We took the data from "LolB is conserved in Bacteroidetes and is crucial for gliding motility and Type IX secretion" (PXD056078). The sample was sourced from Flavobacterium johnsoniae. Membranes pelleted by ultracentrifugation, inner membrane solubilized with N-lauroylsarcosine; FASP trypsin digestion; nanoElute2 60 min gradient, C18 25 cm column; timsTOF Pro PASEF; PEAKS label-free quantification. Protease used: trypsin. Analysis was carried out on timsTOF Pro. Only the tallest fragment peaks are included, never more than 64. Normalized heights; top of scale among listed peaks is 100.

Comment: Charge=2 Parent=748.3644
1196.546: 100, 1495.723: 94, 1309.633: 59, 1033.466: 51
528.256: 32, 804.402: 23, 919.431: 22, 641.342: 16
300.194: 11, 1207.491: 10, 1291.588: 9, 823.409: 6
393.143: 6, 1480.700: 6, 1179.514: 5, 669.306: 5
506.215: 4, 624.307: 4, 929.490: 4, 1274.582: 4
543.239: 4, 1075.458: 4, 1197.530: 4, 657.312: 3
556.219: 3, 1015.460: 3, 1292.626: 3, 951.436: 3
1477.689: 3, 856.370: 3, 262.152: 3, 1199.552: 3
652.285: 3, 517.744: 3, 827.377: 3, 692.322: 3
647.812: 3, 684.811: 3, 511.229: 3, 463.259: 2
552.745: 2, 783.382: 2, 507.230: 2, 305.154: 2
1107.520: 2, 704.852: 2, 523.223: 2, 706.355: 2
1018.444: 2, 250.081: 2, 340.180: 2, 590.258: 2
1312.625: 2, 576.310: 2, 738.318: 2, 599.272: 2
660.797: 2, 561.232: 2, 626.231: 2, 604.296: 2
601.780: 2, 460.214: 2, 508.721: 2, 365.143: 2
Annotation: 262.15 = y2 +SR, 528.26 = y4 +HE, 641.34 = y5 +I, 804.40 = y6 +Y, 919.43 = y7 +D, 460.21 = y7++, 1033.47 = y8 +N, 1196.55 = y9 +Y, 1309.63 = y10 +I, 704.85 = y11++ +V, 300.19 = b3 +SVI, 463.26 = b4 +Y, 692.32 = b6 +ND, 511.23 = y4-NH3, 624.31 = y5-NH3, 1015.46 = y8-H2O, 508.72 = y8-NH3++, 1179.51 = y9-NH3, 590.26 = y9-NH3++, 951.44 = b8-NH3, 1495.72 = prec, 393.14 = int(YND)
Proposed peptide: SVIYNDYIHESR (99%)
Modified residues: none; Elemental formula: C66H98N18O22; Calculated mass: 1494.7103 Da; Intensity explained: 77%; Protein: TonB-dependent receptor, plug (Fjoh_0252, A5FND7); Position in protein: 405-416; Organism: Flavobacterium johnsoniae; Observed mass: 1494.714 Da; Residues the ladder does not order: H9-E10, S11-R12